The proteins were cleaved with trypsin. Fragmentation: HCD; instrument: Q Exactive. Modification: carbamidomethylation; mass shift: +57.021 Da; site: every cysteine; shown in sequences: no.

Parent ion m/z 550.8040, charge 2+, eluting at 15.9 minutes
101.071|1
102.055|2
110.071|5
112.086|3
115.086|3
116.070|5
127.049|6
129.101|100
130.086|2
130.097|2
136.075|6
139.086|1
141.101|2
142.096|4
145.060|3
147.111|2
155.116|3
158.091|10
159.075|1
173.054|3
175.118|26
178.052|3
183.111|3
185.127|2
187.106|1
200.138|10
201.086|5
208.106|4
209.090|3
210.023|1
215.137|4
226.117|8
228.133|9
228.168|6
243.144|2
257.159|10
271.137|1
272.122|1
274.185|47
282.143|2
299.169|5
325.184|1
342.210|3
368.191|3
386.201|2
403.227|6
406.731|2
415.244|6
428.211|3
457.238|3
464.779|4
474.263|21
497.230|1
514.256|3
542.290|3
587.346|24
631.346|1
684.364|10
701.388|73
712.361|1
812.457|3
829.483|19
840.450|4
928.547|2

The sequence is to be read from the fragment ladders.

Precursor m/z = 550.8040, charge = 2+, neutral mass = 1099.593 Da.

With water plus a proton (19.018) as the starting point, the y ladder from the C-terminus reads:
y1 175.118: +156.100 = R
y2 274.185: +99.067 = V
y3 403.227: +129.042 = E
y4 474.263: +71.036 = A
y5 587.346: +113.083 = L/I
y6 701.388: +114.042 = N
y7 829.483: +128.095 = K
y8 928.547: +99.064 = V
Remaining mass between the last y ion and MH+: 172.05 = perhaps D + G (order unknown)

b fragments, read from the N-terminus, starting with one proton (1.007):
b2 173.054: +172.047 = perhaps D + G (order unknown)
b3 272.122: +99.068 = V
b5 514.256: +242.134 = perhaps E + L/I, or K + N (order unknown)

Sequence with mass gaps: <gap 172.047>VKNLAEVR. Read L as L or I.

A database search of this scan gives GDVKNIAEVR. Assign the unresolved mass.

- GD: calculated 172.048, observed 172.047
Its calculated mass is 1099.599 Da, and the precursor gives 1099.593.

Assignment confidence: very strong, 99%
Explained peaks: 102.055 = immonium E, 112.086 = immonium R-NH3, 145.060 = a(2)+, 158.091 = y(1)-NH3+, 173.054 = b(2)+, 175.118 = y(1)+, 185.127 = internal IA, 200.138 = internal NI-CO, 201.086 = internal AE, 228.133 = internal NI, 228.168 = internal VK, 243.144 = internal KN, 257.159 = y(2)-NH3+, 272.122 = b(3)+, 274.185 = y(2)+, 299.169 = internal NIA, 342.210 = internal VKN, 386.201 = y(3)-NH3+, 403.227 = y(3)+, 406.731 = y(7)-NH3++, 415.244 = y(7)++, 428.211 = internal NIAE, 457.238 = y(4)-NH3+, 464.779 = y(8)++, 474.263 = y(4)+, 497.230 = b(5)-NH3+, 514.256 = b(5)+, 542.290 = parent-NH3++, 587.346 = y(5)+, 684.364 = y(6)-NH3+, 701.388 = y(6)+, 812.457 = y(7)-NH3+, 829.483 = y(7)+, 928.547 = y(8)+